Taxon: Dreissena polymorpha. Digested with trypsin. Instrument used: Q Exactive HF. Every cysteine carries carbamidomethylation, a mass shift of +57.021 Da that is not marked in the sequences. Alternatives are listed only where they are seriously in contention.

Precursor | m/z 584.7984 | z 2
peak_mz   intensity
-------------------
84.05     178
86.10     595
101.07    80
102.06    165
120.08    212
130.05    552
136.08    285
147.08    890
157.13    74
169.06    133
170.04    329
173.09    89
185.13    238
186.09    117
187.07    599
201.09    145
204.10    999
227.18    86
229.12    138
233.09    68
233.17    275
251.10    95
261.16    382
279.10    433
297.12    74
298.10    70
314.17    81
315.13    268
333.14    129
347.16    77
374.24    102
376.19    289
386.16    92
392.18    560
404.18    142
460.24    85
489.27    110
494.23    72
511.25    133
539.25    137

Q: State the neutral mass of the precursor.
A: The neutral mass is 1167.582 Da, from (m/z − 1.00728) × 2.

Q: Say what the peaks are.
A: 147.08 = y1 +Q | 204.10 = y2 +G | 333.14 = y3 +E | 404.18 = y4 +A | 279.10 = b2 +YD | 392.18 = b3 +L | 539.25 = b4 +F | 130.05 = y1-NH3 | 186.09 = y2-H2O | 187.07 = y2-NH3 | 315.13 = y3-H2O | 386.16 = y4-H2O | 251.10 = a2 | 511.25 = a4 | 157.13 = internal-LA-CO | 173.09 = internal-AE-CO | 185.13 = internal-LA | 201.09 = internal-AE | 227.18 = internal-IL | 229.12 = internal-DL | 233.17 = internal-LF-CO | 261.16 = internal-LF | 314.17 = internal-LAE | 374.24 = internal-LFI | 376.19 = internal-DLF | 489.27 = internal-DLFI | 84.05 = imm E-H2O | 86.10 = imm L/I | 101.07 = imm Q | 102.06 = imm E | 120.08 = imm F | 136.08 = imm Y

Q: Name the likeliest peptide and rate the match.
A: YDLFILAEGQ (prob. 99%)